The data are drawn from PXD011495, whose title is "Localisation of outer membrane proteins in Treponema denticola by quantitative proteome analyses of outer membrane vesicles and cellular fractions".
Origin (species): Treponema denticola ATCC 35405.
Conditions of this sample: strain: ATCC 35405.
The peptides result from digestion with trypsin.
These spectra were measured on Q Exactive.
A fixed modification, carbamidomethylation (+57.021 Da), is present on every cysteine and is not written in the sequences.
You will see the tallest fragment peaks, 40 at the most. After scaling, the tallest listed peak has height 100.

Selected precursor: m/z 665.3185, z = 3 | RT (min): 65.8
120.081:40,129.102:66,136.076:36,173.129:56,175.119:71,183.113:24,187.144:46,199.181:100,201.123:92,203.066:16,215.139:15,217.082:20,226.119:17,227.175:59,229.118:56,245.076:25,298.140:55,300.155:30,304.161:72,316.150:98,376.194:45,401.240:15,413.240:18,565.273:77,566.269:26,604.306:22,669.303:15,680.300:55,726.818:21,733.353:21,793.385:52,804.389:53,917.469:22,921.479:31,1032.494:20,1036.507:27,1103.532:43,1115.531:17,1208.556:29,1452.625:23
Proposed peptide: LSDLIDEGN(deam)DKLDFNER (confidence 95%)
Modified residues: deamidation on N9 | Molecular formula: C84H132N22O34 | Mass error: +3.0 ppm | Protein: Oligopeptide/dipeptide ABC transporter, peptide-binding protein (TDE_1273, Q73N82) | Organism: Treponema denticola | Observed mass: 1992.934 Da
Peaks accounted for:
- Imm-F, 120.08
- a2, 173.13
- y1, 175.12
- b2-H2O, 183.11
- int LI-CO, 199.18
- b2, 201.12
- int SD, 203.07
- int DE-CO, 217.08
- int LI, 227.18
- int DL, 229.12
- int DE, 245.08
- b3-H2O, 298.14
- y2, 304.16
- b3, 316.15
- y4, 565.27
- y11++, 669.30
- y5, 680.30
- y12++, 726.82
- y6, 793.39
- y7, 921.48
- y8, 1036.51
- y10, 1208.56
- y12, 1452.63